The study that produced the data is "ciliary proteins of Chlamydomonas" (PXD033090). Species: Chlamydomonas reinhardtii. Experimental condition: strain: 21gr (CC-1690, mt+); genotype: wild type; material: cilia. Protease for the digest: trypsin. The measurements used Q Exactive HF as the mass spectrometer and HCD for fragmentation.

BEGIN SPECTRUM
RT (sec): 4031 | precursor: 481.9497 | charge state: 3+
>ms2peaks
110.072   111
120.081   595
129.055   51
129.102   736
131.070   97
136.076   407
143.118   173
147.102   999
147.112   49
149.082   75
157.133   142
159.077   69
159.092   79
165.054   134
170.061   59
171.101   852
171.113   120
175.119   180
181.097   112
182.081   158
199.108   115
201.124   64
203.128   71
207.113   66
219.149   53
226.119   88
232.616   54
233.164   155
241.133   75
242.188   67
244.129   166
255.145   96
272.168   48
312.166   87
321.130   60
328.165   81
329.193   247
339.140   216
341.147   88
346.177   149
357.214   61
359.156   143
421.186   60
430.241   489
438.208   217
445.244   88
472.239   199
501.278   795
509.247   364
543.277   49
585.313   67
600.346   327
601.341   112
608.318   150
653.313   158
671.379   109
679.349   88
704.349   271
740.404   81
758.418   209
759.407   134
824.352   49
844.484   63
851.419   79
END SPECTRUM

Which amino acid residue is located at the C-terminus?
R (arginine).

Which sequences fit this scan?
IKPTFVSAVATGPR - 99%

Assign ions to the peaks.
120.081  F immonium
175.119  y1
207.113  y4-NH3^2+
242.188  b2
255.145  y2-NH3
272.168  y2
312.166  y3-NH3
328.165  internal-PTF-H2O
329.193  y3
346.177  internal-PTF
357.214  internal-VSAV
430.241  y4
445.244  internal-PTFV
501.278  y5
600.346  y6
671.379  y7
740.404  y8-H2O
758.418  y8
844.484  b8

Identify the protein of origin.
Uncharacterized protein (CHLRE_09g392867v5, A0A2K3DCH9), residues 1894 to 1907 (shared; other genes: 1).